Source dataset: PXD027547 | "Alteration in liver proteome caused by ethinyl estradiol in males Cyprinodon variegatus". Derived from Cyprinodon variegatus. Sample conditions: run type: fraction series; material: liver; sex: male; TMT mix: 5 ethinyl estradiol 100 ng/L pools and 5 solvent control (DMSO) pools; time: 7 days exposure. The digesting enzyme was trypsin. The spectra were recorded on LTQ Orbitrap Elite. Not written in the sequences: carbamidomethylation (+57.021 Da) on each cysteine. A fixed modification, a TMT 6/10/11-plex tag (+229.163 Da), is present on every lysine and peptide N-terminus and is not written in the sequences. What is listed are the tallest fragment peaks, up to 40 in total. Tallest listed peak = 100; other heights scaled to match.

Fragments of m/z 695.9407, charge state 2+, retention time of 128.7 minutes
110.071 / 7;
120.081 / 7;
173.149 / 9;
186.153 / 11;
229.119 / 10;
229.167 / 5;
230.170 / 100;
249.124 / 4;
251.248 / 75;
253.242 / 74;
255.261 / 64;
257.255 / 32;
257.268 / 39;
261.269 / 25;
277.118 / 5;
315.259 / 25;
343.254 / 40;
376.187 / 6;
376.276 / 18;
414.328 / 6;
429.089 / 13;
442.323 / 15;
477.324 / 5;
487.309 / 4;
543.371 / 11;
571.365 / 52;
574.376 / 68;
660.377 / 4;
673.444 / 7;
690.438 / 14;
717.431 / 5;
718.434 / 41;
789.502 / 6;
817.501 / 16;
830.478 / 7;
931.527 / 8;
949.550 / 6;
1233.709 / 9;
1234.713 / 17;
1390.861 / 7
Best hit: LVEFVPTK
Confidence: 0.99
Mods: only the fixed ones
Theoretical neutral mass: 1389.8637 Da
Matched intensity: 51%
Bonds covered: 7 of 7
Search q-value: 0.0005
Protein: acetyl-CoA carboxylase (A0A3Q2C9J6)
Location: 1913-1920
Observed mass: 1389.867 Da
Interpreted peaks: imm(F) at 120.081 | intact tag at 230.170 | a1 at 315.259 | b1 at 343.254 | int. VEF at 376.187 | y1 at 376.276 | a2 at 414.328 | b2 at 442.323 | y2 at 477.324 | a3 at 543.371 | b3 at 571.365 | y3 at 574.376 | y4 at 673.444 | a4 at 690.438 | b4 at 718.434 | a5 at 789.502 | b5 at 817.501 | y6 at 949.550 | p at 1390.861